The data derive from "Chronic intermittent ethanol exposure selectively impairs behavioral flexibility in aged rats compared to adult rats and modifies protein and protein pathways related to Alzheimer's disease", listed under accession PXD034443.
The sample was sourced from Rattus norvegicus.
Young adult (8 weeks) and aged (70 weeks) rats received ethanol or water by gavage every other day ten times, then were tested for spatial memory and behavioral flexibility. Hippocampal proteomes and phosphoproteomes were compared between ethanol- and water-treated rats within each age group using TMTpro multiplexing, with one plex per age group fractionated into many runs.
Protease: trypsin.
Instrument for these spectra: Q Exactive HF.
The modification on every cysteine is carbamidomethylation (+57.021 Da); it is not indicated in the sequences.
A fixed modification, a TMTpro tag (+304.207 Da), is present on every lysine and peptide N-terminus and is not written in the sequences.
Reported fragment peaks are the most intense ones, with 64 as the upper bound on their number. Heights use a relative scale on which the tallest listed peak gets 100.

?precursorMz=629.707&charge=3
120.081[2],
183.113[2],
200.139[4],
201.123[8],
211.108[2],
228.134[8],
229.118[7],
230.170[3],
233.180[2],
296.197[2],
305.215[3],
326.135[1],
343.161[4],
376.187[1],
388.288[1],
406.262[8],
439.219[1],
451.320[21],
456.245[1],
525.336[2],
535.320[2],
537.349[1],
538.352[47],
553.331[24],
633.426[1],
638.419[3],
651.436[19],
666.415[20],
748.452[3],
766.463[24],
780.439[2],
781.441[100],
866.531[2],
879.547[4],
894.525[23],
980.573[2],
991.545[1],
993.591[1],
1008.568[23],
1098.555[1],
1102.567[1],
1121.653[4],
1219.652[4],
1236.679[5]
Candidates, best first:
  TFLDLNLDLSK (confidence 99%)
Modified residues: only the fixed ones | Explained intensity: 96% | Cleavages seen: 10 of 10 | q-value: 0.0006 | Peptide ends: one end was not made by the enzyme | Residues the ladder does not order: none
Fragment annotation:
y1	451.320
y2	538.352
y3	651.436
y4	766.463
y5	879.547
y6	993.591
b1	406.262
b2	553.331
b3	666.415
b4	781.441
b5	894.525
b6	1008.568
b7	1121.653
b8	1236.679
y3-18	633.426
y4-18	748.452
b2-18	535.320
b6-17	991.545
b8-17	1219.652
a2	525.336
a3	638.419
a5	866.531
a6	980.573
int LS-18	183.113
int LN-28	200.139
int LS	201.123
int LN	228.134
int LD	229.118
int DLN	343.161
int FLD	376.187
int LDLN	456.245
F immonium	120.081
cleaved tag	305.215